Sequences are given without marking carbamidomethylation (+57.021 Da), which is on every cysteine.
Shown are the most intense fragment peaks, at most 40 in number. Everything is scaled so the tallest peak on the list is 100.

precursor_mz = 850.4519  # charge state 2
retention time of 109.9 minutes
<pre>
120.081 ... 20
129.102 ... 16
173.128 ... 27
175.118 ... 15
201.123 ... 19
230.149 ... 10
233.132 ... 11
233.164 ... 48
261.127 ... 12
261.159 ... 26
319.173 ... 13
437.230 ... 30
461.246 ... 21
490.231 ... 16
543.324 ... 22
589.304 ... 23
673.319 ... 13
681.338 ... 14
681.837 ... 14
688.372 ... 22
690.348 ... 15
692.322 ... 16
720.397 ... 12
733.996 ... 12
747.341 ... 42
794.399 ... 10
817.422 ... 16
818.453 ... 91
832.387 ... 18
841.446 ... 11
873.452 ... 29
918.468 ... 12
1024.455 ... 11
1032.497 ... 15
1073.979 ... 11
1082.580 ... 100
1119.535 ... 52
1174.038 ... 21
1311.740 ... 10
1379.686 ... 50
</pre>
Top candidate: M[Oxidation]IGATKPLEAEPGTIR
Reliability: fairly high
Other possibilities: nothing close
Modified residues: oxidation on M1
Molecular formula: C73H126N20O24S
Calculated mass: 1698.8975 Da
Precursor error: -4.8 ppm
Explained intensity: 32%
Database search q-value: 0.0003
Order not fixed by the main ion series: M1-I2, G3-A4, P7-E11, P12-I15
Fragment ions:
y(1)+	175.118
a(2)+	233.132
b(2)+	261.127
b(5)+	490.231
y(5)+	543.324
y(14)++	720.397
p-CH4SO++	818.453
p-H2O++	841.446
y(10)+	1082.580
y(12)+	1311.740

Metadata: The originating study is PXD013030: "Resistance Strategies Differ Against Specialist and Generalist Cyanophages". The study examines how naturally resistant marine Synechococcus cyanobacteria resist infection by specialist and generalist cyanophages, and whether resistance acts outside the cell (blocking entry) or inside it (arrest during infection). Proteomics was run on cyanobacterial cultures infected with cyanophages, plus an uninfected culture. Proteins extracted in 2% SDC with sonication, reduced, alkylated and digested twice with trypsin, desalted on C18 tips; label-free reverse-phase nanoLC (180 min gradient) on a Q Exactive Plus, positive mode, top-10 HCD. Recorded for this sample: organism: Synechococcus; treatment: cyanophage infection. Enzymatic digestion was performed using trypsin. Ion dissociation was performed by HCD.